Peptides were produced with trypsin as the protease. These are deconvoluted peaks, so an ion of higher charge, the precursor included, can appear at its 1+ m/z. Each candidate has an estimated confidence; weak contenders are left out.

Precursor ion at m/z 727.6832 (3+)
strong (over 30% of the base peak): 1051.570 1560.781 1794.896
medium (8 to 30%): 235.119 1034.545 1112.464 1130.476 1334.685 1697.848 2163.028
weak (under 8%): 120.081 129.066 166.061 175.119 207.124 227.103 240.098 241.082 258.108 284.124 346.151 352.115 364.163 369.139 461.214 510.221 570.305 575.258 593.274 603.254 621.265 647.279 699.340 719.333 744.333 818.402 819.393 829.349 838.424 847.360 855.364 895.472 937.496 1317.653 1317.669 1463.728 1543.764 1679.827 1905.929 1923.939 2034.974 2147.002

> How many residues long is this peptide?
18 amino acid residues.

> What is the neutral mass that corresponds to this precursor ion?
Using (m/z − 1.00728) × 3, the mass is 2180.028 Da.

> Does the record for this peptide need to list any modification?
No modifications to list.

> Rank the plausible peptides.
EQEPHPEPADPVREFFTR
Probability correct: 99%

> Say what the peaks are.
175.119 y1, 570.305 y4, 699.340 y5, 1051.570 y8, 1334.685 y11, 1463.728 y12, 1560.781 y13, 1697.848 y14, 1794.896 y15, 1923.939 y16, 258.108 b2, 621.265 b5, 847.360 b7, 1130.476 b10, 838.424 y6-NH3, 937.496 y7-NH3, 1034.545 y8-NH3, 1317.653 y11-NH3, 1543.764 y13-NH3, 1679.827 y14-H2O, 1905.929 y16-H2O, 2034.974 y17-NH3, 240.098 b2-H2O, 241.082 b2-NH3, 369.139 b3-H2O, 603.254 b5-H2O, 829.349 b7-H2O, 1112.464 b10-H2O, 207.124 PH-CO internal, 227.103 EP internal, 235.119 PH internal, 284.124 PAD internal, 346.151 EPH-H2O internal, 364.163 EPH internal, 461.214 EPHP internal, 510.221 PEPAD internal, 120.081 imm. F

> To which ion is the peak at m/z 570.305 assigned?
At m/z 570.305: y4, corresponding to the last 4 residues (FFTR), charge 1+.

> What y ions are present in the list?
y1, y4, y5, y8, y11, y12, y13, y14, y15 and y16.

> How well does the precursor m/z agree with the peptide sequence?
That is an error of -0.4 ppm, since the calculated m/z is 727.6835.